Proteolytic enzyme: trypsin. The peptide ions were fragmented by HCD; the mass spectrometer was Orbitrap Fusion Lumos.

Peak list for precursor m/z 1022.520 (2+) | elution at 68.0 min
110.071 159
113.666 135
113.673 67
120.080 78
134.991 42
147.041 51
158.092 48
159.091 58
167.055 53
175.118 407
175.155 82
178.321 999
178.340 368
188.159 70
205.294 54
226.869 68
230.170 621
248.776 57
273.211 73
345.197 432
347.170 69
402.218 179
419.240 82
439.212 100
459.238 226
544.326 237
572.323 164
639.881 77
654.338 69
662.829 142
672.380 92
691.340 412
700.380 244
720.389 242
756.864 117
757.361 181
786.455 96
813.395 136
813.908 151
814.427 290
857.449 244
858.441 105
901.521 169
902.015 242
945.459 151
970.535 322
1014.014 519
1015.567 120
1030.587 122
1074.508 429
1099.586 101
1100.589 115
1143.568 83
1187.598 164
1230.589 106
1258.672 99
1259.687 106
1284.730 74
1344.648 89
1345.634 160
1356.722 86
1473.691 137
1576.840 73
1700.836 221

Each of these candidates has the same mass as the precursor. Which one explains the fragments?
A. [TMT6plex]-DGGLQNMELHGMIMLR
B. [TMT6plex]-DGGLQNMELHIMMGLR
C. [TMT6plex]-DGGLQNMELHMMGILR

Chosen: A ([TMT6plex]-DGGLQNMELHGMIMLR). Tally of matched b and y ions: 20 for A, 16 for B and 16 for C.

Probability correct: 0.99
Marked peaks:
- 110.07: imm(H)
- 158.09: y1-NH3
- 175.12: y1
- 230.17: tag ion
- 345.20: b1
- 402.22: b2
- 419.24: y3
- 439.21: LHGM internal
- 459.24: b3
- 544.33: a4
- 572.32: b4
- 662.83: b10++
- 691.34: b11++
- 700.38: b5
- 720.39: y6
- 756.86: b12++
- 757.36: b12++ M+1
- 813.40: b13++
- 814.43: b6
- 857.45: y7
- 945.46: b7
- 970.54: y8
- 1014.01: parent-NH3++
- 1074.51: b8
- 1099.59: y9
- 1100.59: y9 M+1
- 1187.60: b9
- 1344.65: y11